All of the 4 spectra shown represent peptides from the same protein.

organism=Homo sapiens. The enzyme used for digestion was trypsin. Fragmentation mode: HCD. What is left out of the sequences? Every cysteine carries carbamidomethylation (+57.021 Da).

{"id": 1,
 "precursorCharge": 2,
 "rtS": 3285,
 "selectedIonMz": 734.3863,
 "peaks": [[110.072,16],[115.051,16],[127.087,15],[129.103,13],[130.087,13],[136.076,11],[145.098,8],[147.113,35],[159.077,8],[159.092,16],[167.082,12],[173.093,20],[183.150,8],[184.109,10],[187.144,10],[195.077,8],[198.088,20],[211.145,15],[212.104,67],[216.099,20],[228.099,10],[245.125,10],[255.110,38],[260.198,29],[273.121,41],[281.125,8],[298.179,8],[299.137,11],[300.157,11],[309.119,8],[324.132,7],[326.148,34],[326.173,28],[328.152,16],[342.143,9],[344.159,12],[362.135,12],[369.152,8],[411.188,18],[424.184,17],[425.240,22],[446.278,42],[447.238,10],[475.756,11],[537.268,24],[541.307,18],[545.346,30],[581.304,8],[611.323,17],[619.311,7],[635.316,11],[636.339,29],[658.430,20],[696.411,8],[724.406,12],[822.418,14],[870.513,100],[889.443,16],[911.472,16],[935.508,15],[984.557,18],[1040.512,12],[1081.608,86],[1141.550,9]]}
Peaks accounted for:
y1: 147.113
y2: 260.198
y3: 446.278
y4: 545.346
y5: 658.430
y7: 870.513
y8: 984.557
y9: 1081.608
y9^2: 541.307
b1: 115.051
b2: 216.099
b3: 273.121
y1-H2O: 129.103
y1-NH3: 130.087
b2-H2O: 198.088
b3-H2O: 255.110
b4-H2O: 369.152
a3: 245.125
internal TG: 159.077
internal NP-CO: 184.109
internal NP: 212.104
internal NPN: 326.148
internal PDI: 326.173
internal PNPD: 424.184
internal PDIV: 425.240
internal PNPDI: 537.268
internal PDIVW: 611.323
internal PNPDIV: 636.339
internal PDIVWL: 724.406
immonium W: 159.092
Candidate: [Carbamyl]-ATGNPNPDIVWLK (very strong)

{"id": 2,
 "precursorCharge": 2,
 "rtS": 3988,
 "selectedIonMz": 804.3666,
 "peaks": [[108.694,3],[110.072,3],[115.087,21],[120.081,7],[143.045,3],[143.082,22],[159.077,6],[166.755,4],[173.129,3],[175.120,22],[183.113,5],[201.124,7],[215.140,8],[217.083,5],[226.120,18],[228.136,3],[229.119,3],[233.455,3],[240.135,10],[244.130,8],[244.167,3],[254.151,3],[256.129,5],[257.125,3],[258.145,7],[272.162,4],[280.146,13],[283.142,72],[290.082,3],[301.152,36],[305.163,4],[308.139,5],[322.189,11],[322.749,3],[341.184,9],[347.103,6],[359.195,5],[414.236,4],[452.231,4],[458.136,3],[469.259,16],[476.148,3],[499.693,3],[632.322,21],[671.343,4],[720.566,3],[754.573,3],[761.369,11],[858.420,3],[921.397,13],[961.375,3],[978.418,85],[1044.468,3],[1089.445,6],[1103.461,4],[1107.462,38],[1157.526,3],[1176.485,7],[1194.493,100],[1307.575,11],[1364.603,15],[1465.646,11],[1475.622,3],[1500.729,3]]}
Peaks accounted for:
y1: 175.120
y2: 322.189
y3: 469.259
y4: 632.322
y5: 761.369
y6: 921.397
y7: 978.418
y8: 1107.462
y9: 1194.493
y10: 1307.575
y11: 1364.603
y12: 1465.646
b1: 143.082
b2: 244.130
b3: 301.152
b4: 414.236
y2-NH3: 305.163
y3-NH3: 452.231
y8-H2O: 1089.445
y9-H2O: 1176.485
b2-H2O: 226.120
b3-H2O: 283.142
a1: 115.087
internal TG: 159.077
internal LS-CO: 173.129
internal LS-H2O: 183.113
internal LS: 201.124
internal SE: 217.083
internal GLS-H2O: 240.135
internal TGL-H2O: 254.151
internal GLS: 258.145
internal TGL: 272.162
internal CE: 290.082
internal EGC: 347.103
internal TGLS: 359.195
internal EGCE: 476.148
immonium F: 120.081
Candidate: [Carbamyl]-VTGLSEGCEYFFR (very strong)

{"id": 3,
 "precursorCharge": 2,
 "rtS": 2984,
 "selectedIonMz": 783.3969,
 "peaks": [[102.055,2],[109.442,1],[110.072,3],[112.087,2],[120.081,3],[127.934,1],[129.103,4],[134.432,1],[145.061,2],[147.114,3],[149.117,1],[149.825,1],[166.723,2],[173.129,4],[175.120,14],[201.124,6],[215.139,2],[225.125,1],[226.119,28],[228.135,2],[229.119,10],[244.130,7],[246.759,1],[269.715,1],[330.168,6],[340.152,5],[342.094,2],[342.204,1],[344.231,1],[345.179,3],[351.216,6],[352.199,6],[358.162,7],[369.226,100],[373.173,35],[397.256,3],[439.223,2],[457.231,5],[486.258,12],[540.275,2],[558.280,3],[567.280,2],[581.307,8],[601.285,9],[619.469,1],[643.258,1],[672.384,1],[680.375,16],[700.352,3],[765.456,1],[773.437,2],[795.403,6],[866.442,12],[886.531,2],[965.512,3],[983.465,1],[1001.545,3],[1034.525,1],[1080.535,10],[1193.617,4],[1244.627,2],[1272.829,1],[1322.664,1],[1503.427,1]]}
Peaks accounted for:
y1: 175.120
y3: 369.226
y5: 581.307
y6: 680.375
y7: 795.403
y8: 866.442
y9: 965.512
y10: 1080.535
y11: 1193.617
y12: 1322.664
b1: 145.061
b2: 244.130
b3: 373.173
b4: 486.258
b5: 601.285
b6: 700.352
y3-H2O: 351.216
y3-NH3: 352.199
b2-H2O: 226.119
a3: 345.179
internal VE-CO: 201.124
internal VE: 229.119
internal ELD-H2O: 340.152
internal VEL: 342.204
internal ELD: 358.162
internal VELD: 457.231
immonium E: 102.055
immonium R-NH3: 112.087
Candidate: [Carbamyl]-TVELDVADVPDPPR (very strong)

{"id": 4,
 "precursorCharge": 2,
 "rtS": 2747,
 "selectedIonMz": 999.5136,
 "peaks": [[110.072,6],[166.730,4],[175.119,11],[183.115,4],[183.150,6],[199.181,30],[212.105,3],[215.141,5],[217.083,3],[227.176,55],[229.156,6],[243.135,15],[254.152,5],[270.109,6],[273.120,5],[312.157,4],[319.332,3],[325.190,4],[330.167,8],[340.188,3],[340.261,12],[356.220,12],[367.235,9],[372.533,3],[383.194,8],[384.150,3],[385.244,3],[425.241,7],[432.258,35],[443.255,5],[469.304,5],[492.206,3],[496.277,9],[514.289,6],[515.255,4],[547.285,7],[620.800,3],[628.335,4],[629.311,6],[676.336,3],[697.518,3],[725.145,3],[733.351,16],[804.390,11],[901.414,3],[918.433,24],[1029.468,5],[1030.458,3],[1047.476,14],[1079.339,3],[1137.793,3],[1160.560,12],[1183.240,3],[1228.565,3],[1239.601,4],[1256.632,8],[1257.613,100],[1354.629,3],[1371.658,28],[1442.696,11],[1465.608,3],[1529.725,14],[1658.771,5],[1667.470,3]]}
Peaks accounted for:
y1: 175.119
y4: 432.258
y5: 547.285
y7: 733.351
y8: 804.390
y9: 918.433
y10: 1047.476
y11: 1160.560
y12: 1257.613
y12^2: 629.311
y13: 1371.658
y14: 1442.696
y15: 1529.725
y16: 1658.771
b2: 227.176
b3: 340.261
b4: 469.304
y9-NH3: 901.414
y10-H2O: 1029.468
y10-NH3: 1030.458
y12-H2O: 1239.601
y12-NH3^2: 620.800
y13-NH3: 1354.629
a2: 199.181
internal NP: 212.105
internal IE-CO: 215.141
internal ES: 217.083
internal IE: 243.135
internal SAN: 273.120
internal IES-H2O: 312.157
internal NPL: 325.190
internal IES: 330.167
internal PLE: 340.188
internal LIE: 356.220
internal LIES: 443.255
Candidate: ILIESANPLENAGQ[Deamidated]DSAVR (very strong)

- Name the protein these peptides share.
  Titin (TTN, Q8WZ42).